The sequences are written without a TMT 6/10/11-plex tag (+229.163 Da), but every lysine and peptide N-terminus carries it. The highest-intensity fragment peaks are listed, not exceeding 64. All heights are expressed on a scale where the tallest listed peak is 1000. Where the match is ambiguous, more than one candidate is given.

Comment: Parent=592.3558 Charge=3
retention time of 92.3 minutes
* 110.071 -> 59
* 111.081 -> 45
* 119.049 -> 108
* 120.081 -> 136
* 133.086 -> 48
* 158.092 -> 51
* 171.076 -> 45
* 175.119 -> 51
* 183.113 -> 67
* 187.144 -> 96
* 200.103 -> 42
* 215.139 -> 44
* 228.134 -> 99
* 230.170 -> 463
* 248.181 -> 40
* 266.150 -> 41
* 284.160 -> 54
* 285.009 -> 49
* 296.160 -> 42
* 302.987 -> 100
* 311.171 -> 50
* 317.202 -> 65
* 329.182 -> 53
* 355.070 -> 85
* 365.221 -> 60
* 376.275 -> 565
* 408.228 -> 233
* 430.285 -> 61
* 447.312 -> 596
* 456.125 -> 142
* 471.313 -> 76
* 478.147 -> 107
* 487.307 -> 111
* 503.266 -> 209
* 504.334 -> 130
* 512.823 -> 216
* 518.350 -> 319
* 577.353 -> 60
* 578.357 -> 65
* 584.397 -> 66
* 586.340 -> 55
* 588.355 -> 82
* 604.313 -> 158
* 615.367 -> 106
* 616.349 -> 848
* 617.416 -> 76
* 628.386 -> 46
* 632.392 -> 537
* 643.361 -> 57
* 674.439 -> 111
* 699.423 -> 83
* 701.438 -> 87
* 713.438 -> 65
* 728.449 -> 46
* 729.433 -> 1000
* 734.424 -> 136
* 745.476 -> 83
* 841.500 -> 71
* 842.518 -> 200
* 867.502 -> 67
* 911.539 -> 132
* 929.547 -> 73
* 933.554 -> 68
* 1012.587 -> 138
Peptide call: SLGELISTLNAAK - very strong
Mods: only the fixed ones; Chemical formula: C73[13C]8H141N17[15N]2O24; Matched intensity: 64%; Backbone bonds with an ion: 12 of 12; Source protein: Triosephosphate isomerase (TPI1, F6TZS9); Position in protein: 58-70; Precursor neutral mass: 1774.046 Da
Explained peaks: b5 = 729.433, b4 = 616.349, y2 = 447.312, y1 = 376.275, y4 = 632.392, cleaved tag = 230.170, y3 = 518.350, b6 = 842.518, b8-H2O = 1012.587, b7-H2O = 911.539, b3 = 487.307, y4-NH3 = 615.367, internal LN = 228.134, internal TL-CO = 187.144, a5 = 701.438, y5 = 745.476, a4 = 588.355, b7 = 929.547, y7 = 933.554, b1 = 317.202, b2 = 430.285, internal TLN = 329.182, internal TLN-H2O = 311.171, y5-NH3 = 728.449, internal TL = 215.139

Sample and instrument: Sampled organism(s): Equus caballus. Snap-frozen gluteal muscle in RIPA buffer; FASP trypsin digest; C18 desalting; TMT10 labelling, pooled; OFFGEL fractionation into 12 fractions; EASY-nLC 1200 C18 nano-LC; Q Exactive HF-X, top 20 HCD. Conditions of this sample: strain: Warmblood; material: gluteus medius muscle; mixed groups: myofibrillar myopathy and control horses in one TMT10 set; extract: RIPA buffer protein extract, tryptic peptides. The enzyme used for digestion was trypsin.